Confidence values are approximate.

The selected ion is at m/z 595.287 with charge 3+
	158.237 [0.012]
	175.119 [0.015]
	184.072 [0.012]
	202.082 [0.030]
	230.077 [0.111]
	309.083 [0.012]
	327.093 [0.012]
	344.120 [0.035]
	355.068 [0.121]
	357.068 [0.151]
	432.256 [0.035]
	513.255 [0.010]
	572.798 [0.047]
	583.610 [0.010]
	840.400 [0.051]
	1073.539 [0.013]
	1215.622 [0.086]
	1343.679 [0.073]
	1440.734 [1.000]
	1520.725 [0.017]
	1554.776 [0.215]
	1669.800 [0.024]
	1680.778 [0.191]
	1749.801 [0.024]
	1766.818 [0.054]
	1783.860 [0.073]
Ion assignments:
1440.734 → y12
1554.776 → y13
230.077 → b2
1215.622 → y10
1343.679 → y11
572.798 → y9++
432.256 → y3
344.120 → b3
202.082 → a2
1669.800 → y14
175.119 → y1
1073.539 → y8
327.093 → b3-NH3
Sequences that fit:
* NDNPQAASRPWDKER (0.99)
Elemental formula: C74H114N26O26
Share of listed intensity explained: 70%
Bonds covered: 9 of 14
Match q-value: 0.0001
Protein match: 3-oxoacyl-[acyl-carrier-protein] synthase 2 (fabF, P0AAI7)
Organism: Escherichia coli
Observed mass: 1782.839 Da
Order not fixed by the main ion series: S8-D12, K13-E14

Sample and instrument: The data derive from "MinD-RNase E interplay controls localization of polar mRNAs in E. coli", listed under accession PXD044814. The sample was taken from Escherichia coli. The study asks which proteins localize E. coli mRNAs to the cell poles. Polar transcripts tagged with MS2 binding sites, or an untagged binding-site control, were expressed in a minicell-producing strain. Proteins bound to MS2-GFP were pulled down from purified minicells with anti-GFP and identified by LC-MS/MS. Sample conditions: strain: chi1488 (minicell-producing); material: minicells (cell poles); extract: anti-GFP pull-down of MS2-GFP-bound RNA, on-bead tryptic digest. Digest: trypsin. MS used: Q Exactive Plus. Fragments with a clear isotope pattern were recalculated as singly charged ions.